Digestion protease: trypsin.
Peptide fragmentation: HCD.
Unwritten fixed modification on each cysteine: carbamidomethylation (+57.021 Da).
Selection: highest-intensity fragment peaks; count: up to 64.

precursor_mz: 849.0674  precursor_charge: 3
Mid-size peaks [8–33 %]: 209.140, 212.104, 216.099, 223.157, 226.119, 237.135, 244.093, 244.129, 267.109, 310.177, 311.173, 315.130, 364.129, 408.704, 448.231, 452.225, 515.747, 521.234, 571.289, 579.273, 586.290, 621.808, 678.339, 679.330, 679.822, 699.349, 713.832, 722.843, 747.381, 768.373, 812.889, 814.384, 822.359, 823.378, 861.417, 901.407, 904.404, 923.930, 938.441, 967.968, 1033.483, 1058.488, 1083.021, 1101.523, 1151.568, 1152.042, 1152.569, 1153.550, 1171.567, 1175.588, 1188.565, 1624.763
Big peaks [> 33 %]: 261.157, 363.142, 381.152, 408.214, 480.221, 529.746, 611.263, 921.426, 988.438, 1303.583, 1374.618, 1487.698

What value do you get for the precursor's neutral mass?
With 1.00728 as the proton mass, (m/z − 1.00728) × 3 = 2544.180 Da.

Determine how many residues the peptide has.
Residue count: 22.

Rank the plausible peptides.
NEHVMPNVHIADSISSDQYFNK
Est. probability: 99%
Also possible: nothing close

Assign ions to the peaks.
209.140 → int. HV-28
212.104 → int. PN
216.099 → a2
237.135 → int. HV
244.093 → b2
244.129 → y2-17
261.157 → y2
267.109 → int. EH
311.173 → int. PNV
363.142 → b3-18
364.129 → b3-17
381.152 → b3
448.231 → int. PNVH
452.225 → a4
480.221 → b4
521.234 → b9-17^2+
529.746 → b9^2+
571.289 → y4
586.290 → b10^2+
611.263 → b5
621.808 → b11^2+
699.349 → y5
713.832 → b13-18^2+
722.843 → b13^2+
812.889 → y14^2+
822.359 → b7
901.407 → y7
904.404 → b8-17
921.426 → b8
923.930 → b17^2+
967.968 → y17^2+
988.438 → y8
1033.483 → y18^2+
1058.488 → b9
1083.021 → y19^2+
1101.523 → y9
1153.550 → b10-18
1171.567 → b10
1188.565 → y10
1303.583 → y11
1374.618 → y12
1487.698 → y13
1624.763 → y14

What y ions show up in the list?
y2, y4, y5, y7, y8, y9, y10, y11, y12, y13, y14, y17, y18 and y19.

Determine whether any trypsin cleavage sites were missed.
No.

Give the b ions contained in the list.
b2, b3, b4, b5, b7, b8, b9, b10, b11, b13 and b17.

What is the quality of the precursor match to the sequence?
The theoretical value, m/z 849.0641, yields a relative error of +3.9 ppm.